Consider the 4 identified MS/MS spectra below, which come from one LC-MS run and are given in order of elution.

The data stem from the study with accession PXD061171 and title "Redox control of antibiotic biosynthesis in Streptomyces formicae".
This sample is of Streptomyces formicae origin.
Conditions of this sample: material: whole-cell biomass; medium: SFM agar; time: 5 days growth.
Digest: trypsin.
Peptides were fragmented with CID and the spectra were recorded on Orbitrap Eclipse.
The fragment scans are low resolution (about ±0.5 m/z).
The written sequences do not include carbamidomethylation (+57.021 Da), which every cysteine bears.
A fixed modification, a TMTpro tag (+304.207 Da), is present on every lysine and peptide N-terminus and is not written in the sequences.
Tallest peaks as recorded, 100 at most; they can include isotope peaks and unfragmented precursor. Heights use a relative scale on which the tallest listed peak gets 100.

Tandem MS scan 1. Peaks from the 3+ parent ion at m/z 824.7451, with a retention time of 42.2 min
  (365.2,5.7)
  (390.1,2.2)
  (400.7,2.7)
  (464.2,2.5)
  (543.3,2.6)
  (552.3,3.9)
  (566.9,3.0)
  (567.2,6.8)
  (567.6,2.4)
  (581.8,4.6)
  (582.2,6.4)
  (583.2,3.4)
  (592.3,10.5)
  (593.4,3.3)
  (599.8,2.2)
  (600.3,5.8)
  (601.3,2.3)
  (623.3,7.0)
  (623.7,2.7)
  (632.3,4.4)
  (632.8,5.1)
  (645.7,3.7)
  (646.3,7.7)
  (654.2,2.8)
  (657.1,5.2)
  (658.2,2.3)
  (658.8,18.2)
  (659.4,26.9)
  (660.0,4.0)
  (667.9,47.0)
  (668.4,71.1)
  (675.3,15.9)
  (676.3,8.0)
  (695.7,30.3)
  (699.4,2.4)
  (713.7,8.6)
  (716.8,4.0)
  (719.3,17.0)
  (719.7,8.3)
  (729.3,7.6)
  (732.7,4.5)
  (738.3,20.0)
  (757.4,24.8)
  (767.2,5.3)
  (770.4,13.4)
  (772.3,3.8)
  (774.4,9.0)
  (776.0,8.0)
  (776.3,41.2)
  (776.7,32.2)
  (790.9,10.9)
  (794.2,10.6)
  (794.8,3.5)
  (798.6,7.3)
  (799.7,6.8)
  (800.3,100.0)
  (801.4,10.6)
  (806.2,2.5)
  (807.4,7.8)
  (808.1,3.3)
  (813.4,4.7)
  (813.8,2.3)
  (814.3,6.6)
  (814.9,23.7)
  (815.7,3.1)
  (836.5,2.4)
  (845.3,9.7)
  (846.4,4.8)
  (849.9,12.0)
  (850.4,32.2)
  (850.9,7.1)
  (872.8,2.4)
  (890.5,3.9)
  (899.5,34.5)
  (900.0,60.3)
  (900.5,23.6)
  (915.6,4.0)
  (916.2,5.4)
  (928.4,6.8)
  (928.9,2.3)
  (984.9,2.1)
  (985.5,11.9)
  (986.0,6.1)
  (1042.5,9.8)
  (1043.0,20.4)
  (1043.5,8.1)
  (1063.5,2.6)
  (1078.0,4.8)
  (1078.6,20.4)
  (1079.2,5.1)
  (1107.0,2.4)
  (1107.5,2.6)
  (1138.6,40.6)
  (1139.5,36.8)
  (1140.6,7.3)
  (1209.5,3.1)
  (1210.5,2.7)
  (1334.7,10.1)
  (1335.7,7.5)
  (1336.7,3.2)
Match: TADHAPQHTAPPVAVGNDAGGGAG (confidence 99%)
Labelled peaks: 800.3 (b5+), 900.0 (b15++), 667.9 (b10++), 776.3 (b22+++), 1138.6 (y14+), 1139.5 (y14+ 13C), 850.4 (b14++), 695.7 (b18+++), 757.4 (y10-NH3+ or b21+++), 814.9 (b13++), 1043.0 (b18++), 738.3 (b20+++), 719.3 (b19+++), 675.3 (y9+), 985.5 (b17++), 801.4 (b5+ 13C), 592.3 (b3+), 1334.7 (b10+), 845.3 (y11+), 774.4 (y10+), 676.3 (y9+ 13C), 729.3 (b4+), 1335.7 (b10+ 13C), 846.4 (y11+ 13C), 593.4 (b3+ 13C), 1209.5 (y15+), 1210.5 (y15+ 13C)

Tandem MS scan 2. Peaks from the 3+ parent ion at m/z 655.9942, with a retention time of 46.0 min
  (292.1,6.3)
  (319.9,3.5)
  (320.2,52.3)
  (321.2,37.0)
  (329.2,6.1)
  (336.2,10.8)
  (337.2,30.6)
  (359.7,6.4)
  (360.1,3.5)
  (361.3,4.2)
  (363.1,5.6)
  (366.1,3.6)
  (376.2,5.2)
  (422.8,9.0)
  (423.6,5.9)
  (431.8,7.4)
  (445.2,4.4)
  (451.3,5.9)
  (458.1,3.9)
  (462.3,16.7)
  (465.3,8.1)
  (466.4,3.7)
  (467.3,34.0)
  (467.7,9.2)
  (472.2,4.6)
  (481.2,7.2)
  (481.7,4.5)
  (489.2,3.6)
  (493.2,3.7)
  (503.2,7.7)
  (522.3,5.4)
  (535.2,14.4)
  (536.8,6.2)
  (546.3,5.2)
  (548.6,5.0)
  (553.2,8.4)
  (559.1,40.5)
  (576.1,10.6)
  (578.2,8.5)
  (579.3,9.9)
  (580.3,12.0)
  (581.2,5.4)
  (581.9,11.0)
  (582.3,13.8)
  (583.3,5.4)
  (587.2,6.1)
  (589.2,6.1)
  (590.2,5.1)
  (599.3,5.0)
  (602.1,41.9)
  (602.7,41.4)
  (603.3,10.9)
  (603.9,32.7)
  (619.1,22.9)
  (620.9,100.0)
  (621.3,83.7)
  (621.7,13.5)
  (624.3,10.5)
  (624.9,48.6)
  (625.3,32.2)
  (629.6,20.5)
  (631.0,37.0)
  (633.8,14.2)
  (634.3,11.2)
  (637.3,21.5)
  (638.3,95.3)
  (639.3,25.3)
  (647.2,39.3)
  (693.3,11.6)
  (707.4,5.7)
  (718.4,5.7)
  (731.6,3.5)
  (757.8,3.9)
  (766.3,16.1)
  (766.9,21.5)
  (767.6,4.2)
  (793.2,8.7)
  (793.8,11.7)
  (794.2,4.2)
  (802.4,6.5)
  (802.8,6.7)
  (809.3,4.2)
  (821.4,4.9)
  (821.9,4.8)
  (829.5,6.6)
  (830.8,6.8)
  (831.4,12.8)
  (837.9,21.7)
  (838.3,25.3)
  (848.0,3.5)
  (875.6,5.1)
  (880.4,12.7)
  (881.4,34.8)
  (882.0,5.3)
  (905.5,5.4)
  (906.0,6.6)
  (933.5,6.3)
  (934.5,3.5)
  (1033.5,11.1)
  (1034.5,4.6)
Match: AAAAEQSPSGVSATAASEG (confidence 90%)
Labelled peaks: 559.1 (b9++), 881.4 (b17++), 838.3 (b16++), 637.3 (b11++), 766.9 (b14++), 535.2 (y6+), 693.3 (y8+), 1033.5 (y12+), 933.5 (b7+), 292.1 (y3+), 718.4 (b5+), 363.1 (y4+), 376.2 (b1+), 1034.5 (y12+ 13C), 934.5 (b7+ 13C)

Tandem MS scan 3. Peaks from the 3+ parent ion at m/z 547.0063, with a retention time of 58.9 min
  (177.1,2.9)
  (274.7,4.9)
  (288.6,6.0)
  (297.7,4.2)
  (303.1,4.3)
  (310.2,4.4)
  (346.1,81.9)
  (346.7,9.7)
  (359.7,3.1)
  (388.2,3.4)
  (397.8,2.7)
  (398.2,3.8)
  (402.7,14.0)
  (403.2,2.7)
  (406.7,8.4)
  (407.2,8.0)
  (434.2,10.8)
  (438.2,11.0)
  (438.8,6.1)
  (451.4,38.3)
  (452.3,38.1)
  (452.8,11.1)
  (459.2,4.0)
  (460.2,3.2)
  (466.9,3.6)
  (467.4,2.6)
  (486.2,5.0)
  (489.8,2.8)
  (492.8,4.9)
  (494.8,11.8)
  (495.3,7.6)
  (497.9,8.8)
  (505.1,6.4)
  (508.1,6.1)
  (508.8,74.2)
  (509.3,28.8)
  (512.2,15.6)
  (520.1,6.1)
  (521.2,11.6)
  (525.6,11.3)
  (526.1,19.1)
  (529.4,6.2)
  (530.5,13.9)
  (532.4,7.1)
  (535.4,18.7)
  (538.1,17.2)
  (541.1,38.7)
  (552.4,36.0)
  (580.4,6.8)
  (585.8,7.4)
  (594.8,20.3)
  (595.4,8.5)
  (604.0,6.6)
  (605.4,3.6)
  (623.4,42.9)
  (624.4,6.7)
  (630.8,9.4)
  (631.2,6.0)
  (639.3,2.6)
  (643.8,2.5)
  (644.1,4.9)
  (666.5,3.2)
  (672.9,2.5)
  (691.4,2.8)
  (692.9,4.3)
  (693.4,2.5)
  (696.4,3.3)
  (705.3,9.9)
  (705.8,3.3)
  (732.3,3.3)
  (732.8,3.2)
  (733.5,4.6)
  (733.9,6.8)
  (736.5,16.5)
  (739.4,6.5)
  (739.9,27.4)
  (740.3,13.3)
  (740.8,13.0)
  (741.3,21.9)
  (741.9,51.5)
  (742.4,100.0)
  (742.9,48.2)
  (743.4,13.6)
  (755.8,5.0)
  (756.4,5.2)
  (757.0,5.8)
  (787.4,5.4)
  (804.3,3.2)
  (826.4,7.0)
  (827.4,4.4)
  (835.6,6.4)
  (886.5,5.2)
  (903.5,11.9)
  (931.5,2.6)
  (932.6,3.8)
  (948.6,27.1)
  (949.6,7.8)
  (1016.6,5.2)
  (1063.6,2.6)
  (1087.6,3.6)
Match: RDDLVIATK (confidence 99%)
Labelled peaks: 346.1 (b3++), 508.8 (b6++), 623.4 (y3+), 541.1 (precursor-H2O+++), 451.4 (y1+), 552.4 (y2+), 948.6 (y6+), 594.8 (b8++), 535.4 (y2-NH3+ or b7-H2O++), 736.5 (y4+), 402.7 (b4++), 903.5 (b5+), 452.8 (b5++), 434.2 (y1-NH3+), 949.6 (y6+ 13C), 532.4 (y7++), 624.4 (y3+ 13C), 835.6 (y5+), 1016.6 (b6+), 605.4 (y3-H2O+), 1087.6 (b7+), 691.4 (b3+), 1063.6 (y7+)

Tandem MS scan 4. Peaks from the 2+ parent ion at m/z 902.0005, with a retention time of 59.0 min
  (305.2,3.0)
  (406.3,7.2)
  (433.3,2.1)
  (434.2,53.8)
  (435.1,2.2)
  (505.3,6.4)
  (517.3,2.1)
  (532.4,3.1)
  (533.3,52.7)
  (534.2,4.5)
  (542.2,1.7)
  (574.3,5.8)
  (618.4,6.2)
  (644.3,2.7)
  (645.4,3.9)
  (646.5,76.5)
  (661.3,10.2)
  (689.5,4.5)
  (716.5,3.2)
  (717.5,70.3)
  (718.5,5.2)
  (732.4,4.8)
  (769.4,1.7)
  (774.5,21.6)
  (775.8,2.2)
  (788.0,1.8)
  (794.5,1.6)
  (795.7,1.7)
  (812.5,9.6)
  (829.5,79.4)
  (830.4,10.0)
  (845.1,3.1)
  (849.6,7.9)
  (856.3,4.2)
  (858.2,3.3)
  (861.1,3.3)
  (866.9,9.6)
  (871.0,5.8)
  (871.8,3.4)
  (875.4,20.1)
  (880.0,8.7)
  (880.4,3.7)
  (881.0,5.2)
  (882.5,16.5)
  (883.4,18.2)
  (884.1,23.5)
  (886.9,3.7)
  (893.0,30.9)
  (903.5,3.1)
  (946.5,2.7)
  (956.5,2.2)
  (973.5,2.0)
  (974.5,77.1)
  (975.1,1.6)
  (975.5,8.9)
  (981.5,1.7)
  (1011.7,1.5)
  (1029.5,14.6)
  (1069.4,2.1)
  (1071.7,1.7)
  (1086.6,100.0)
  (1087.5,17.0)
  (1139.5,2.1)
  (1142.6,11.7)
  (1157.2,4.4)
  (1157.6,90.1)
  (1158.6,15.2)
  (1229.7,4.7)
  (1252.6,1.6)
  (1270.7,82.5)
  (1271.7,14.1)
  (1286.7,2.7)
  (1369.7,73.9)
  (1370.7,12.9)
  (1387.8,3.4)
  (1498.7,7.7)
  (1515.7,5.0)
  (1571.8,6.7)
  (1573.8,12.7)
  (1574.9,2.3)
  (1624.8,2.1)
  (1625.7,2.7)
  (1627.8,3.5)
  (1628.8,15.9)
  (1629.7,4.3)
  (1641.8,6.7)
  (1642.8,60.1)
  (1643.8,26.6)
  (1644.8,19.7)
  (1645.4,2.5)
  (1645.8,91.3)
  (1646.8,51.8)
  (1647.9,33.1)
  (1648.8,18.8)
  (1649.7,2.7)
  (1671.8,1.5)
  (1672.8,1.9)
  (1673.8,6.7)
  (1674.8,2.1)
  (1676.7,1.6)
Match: EVLAGEAPASGTQLR (confidence 99%)
Labelled peaks: 1086.6 (y11+), 1157.6 (y12+), 1270.7 (y13+), 829.5 (y8+), 974.5 (b7+), 646.5 (b3+), 1369.7 (y14+), 717.5 (b4+), 434.2 (b1+), 533.3 (b2+), 893.0 (precursor-H2O++), 774.5 (b5+), 875.4 (a6+), 883.4 (y9-NH3+), 1087.5 (y11+ 13C), 882.5 (y9-H2O+), 1628.8 (b14+), 1158.6 (y12+ 13C), 1029.5 (y10+), 1271.7 (y13+ 13C), 1370.7 (y14+ 13C), 1142.6 (b9+), 661.3 (y6+), 830.4 (y8+ 13C), 812.5 (y8-NH3+), 1498.7 (b13-NH3+), 406.3 (a1+), 505.3 (a2+), 618.4 (a3+), 574.3 (y5+), 718.5 (b4+ 13C), 1515.7 (b13+), 732.4 (y7+), 1229.7 (b10+), 689.5 (a4+), 534.2 (b2+ 13C), 1629.7 (b14+ 13C), 1387.8 (b12+), 1286.7 (b11+), 644.3 (y6-NH3+), 956.5 (b7-H2O+), 435.1 (b1+ 13C), 517.3 (y4+), 1139.5 (y12-H2O+), 1071.7 (b8+)